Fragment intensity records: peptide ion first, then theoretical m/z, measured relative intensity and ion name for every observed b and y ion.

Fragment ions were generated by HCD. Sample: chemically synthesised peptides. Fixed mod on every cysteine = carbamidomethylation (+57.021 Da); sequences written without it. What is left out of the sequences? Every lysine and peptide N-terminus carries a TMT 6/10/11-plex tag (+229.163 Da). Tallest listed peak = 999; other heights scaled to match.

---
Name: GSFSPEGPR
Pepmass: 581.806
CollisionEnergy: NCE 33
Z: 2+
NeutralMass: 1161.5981
mz_array: [329.193, 834.419, 608.324, 175.119, 891.441]
intensity_array: [999, 624, 375, 125, 125]
assignment: ["y3", "b6", "b4", "y1", "b7"]

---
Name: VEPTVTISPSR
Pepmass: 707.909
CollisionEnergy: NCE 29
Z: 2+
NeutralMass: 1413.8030
mz_array: [458.281, 957.536, 329.239, 1086.579, 1056.614, 175.119, 856.498, 359.204, 755.450, 969.582, 446.236, 660.367, 1240.699, 656.382, 759.436, 559.320, 860.484]
intensity_array: [999, 939, 549, 460, 270, 230, 190, 180, 170, 140, 120, 110, 100, 80, 60, 40, 30]
assignment: ["b2", "y9", "b1", "y10", "b8", "y1", "b6", "y3", "b5", "b7", "y4", "y6", "b10", "b4", "y7", "y5", "y8"]

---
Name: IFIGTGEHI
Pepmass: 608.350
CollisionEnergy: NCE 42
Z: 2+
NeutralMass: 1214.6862
mz_array: [490.323, 343.254, 269.161, 603.407, 818.497, 947.540, 660.428, 761.476, 542.803, 613.294, 455.225, 556.273, 132.102, 398.203]
intensity_array: [999, 759, 679, 470, 400, 370, 300, 230, 60, 60, 30, 30, 20, 20]
assignment: ["b2", "b1", "y2", "b3", "b6", "b7", "b4", "b5", "b8^2+", "y6", "y4", "y5", "y1", "y3"]

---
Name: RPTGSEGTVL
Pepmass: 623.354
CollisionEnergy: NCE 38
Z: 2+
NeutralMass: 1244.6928
mz_array: [508.272, 557.806, 457.748, 1015.537, 429.238, 231.170, 386.271, 132.102, 914.489, 857.468, 1114.605, 364.716, 641.393, 728.425, 860.436]
intensity_array: [999, 410, 280, 280, 270, 210, 140, 120, 120, 60, 40, 30, 20, 20, 10]
assignment: ["b8^2+", "b9^2+", "b7^2+", "b8", "b6^2+", "y2", "b1", "y1", "b7", "b6", "b9", "b5^2+", "b4", "b5", "y9"]

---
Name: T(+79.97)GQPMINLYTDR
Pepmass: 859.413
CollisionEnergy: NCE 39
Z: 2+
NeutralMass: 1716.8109
mz_array: [175.119, 1122.561, 596.264, 1307.641, 391.194, 781.384, 411.184, 554.257, 667.341, 894.468, 290.146, 1025.508, 824.357, 1428.680, 937.442]
intensity_array: [999, 529, 200, 180, 150, 140, 120, 110, 100, 80, 70, 70, 50, 40, 30]
assignment: ["y1", "y9", "b3", "y11", "y3", "y6", "b1", "y4", "y5", "y7", "y2", "y8", "b5", "b10", "b6"]

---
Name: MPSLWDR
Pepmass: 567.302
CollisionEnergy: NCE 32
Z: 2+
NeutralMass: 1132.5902
mz_array: [175.119, 773.394, 361.211, 959.486, 658.380, 545.295, 844.459, 290.146, 387.201, 476.225, 589.309, 676.341]
intensity_array: [999, 819, 659, 559, 410, 130, 110, 40, 20, 20, 20, 20]
assignment: ["y1", "y6", "b1", "b6", "b4", "b3", "b5", "y2", "y6^2+", "y3", "y4", "y5"]

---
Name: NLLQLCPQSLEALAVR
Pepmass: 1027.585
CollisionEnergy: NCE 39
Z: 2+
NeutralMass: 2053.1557
mz_array: [344.213, 457.297, 698.440, 570.381, 1083.616, 971.555, 1243.646, 811.524, 175.119, 529.346, 1356.730, 1484.789, 458.309, 1597.873, 345.224, 858.504, 658.388, 1710.957, 274.187, 771.472]
intensity_array: [999, 909, 879, 659, 529, 420, 390, 380, 370, 370, 330, 260, 160, 140, 120, 80, 70, 60, 50, 50]
assignment: ["b1", "b2", "b4", "b3", "y10", "b6", "y11", "b5", "y1", "y5", "y12", "y13", "y4", "y14", "y3", "y8", "y6", "y15", "y2", "y7"]

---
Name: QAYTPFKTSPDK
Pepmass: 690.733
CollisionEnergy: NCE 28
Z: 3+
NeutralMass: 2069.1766
mz_array: [376.276, 689.411, 847.961, 856.985, 741.922, 588.355, 698.405, 358.229, 647.882, 693.377, 675.387, 776.435, 429.266, 821.466, 592.329, 739.935, 567.350, 937.498]
intensity_array: [999, 829, 789, 689, 619, 529, 490, 480, 480, 450, 350, 320, 310, 300, 280, 270, 160, 60]
assignment: ["y1", "y8^2+", "b11^2+", "y11^2+", "b9^2+", "y3", "b8^2+", "b1", "b7^2+", "b4", "y4", "y5", "b2", "y10^2+", "b3", "y9^2+", "y6^2+", "b6"]

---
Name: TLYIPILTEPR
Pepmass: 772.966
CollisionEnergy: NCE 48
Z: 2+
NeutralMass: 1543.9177
mz_array: [272.172, 444.302, 331.218, 607.365, 175.119, 720.449, 825.483, 401.214, 502.262, 615.346, 930.586, 1101.630, 817.502, 938.567, 1214.714]
intensity_array: [999, 599, 539, 509, 440, 240, 80, 20, 20, 20, 20, 20, 10, 10, 10]
assignment: ["y2", "b2", "b1", "b3", "y1", "b4", "y7", "y3", "y4", "y5", "b6", "y9", "b5", "y8", "y10"]

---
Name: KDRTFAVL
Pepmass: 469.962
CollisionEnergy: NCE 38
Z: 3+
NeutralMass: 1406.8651
mz_array: [589.358, 553.840, 132.102, 351.731, 638.893, 231.170, 706.425, 429.782, 480.306, 702.455, 294.218, 821.452]
intensity_array: [999, 440, 370, 210, 170, 120, 70, 50, 30, 30, 20, 20]
assignment: ["b6^2+", "b5^2+", "y1", "b2^2+", "b7^2+", "y2", "y6", "b3^2+", "b4^2+", "b2", "b1^2+", "y7"]

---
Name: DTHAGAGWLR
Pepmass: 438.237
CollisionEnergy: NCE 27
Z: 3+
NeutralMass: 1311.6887
mz_array: [292.156, 659.362, 356.185, 730.399, 345.197, 327.674, 446.245, 531.304, 175.119, 484.757, 583.304, 602.341, 391.703, 434.233, 474.282, 513.254, 288.203, 365.703, 569.796, 301.674]
intensity_array: [999, 539, 330, 320, 280, 270, 240, 220, 180, 150, 130, 130, 100, 60, 40, 40, 30, 30, 20, 10]
assignment: ["b3^2+", "y6", "b5^2+", "y7", "b1", "b4^2+", "b2", "y4", "y1", "y9^2+", "b3", "y5", "b6^2+", "y8^2+", "y3", "b8^2+", "y2", "y7^2+", "b9^2+", "y5^2+"]